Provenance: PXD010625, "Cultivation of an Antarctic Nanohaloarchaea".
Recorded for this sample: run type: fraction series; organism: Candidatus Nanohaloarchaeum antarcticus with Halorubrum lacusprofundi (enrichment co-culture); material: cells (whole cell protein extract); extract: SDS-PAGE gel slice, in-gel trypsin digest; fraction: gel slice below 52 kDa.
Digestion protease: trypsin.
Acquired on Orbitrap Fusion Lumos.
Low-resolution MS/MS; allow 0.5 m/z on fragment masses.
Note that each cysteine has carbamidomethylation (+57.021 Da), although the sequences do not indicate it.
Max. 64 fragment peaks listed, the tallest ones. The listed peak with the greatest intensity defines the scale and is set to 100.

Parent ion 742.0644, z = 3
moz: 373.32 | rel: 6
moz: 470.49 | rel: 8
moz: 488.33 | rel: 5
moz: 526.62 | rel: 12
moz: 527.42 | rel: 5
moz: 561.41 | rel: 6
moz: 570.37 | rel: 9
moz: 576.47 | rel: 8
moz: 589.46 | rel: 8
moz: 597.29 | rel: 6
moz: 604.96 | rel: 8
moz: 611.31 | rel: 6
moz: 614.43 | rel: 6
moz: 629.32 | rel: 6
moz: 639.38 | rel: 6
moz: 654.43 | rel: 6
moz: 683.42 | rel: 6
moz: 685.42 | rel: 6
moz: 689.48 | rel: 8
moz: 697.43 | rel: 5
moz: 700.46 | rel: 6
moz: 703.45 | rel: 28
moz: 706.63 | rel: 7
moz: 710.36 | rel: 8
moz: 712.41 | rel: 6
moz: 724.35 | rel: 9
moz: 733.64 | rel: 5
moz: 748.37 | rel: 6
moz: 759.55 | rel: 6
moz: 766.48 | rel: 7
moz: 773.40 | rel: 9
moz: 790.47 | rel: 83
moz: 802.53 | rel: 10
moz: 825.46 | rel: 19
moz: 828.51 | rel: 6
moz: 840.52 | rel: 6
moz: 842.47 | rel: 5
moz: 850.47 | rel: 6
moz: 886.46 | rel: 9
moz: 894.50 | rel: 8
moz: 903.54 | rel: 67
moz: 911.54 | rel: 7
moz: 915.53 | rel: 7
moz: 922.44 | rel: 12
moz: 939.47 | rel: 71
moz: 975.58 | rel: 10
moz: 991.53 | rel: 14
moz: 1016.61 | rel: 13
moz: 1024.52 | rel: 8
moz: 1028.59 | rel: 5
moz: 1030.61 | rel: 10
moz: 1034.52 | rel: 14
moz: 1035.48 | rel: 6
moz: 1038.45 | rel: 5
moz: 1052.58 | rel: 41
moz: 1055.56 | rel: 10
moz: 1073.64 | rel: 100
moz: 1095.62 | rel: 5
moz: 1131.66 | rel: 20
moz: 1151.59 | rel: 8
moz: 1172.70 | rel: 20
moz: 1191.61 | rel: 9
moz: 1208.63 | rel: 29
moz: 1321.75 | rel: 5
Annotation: y10 at 1073.64, y7 at 790.47, b9 at 939.47, y8 at 903.54, b10 at 1052.58, b12 at 1208.63, y6 at 703.45, y11 at 1172.70, b8 at 825.46, b10-H2O at 1034.52, y9 at 1016.61, b10²⁺ at 526.62, b9-NH3 at 922.44, b12-NH3 at 1191.61, y7-NH3 at 773.40, y8-NH3 at 886.46, b7 at 710.36, y5 at 589.46, b11 at 1151.59, b12²⁺ at 604.96, b11²⁺ at 576.47, b6 at 639.38, y3 at 373.32, y6-H2O at 685.42, y13²⁺ at 700.46, b10-H2O isotope at 1035.48, b13 at 1321.75, y4 at 488.33
Top hit: LPVVDDADNLVGIISNTDVVR, firm
Precursor error: -1.5 ppm | Matched intensity: 70% | Observed mass: 2223.171 Da | Residues the ladder does not order: L1-D6, V19-R21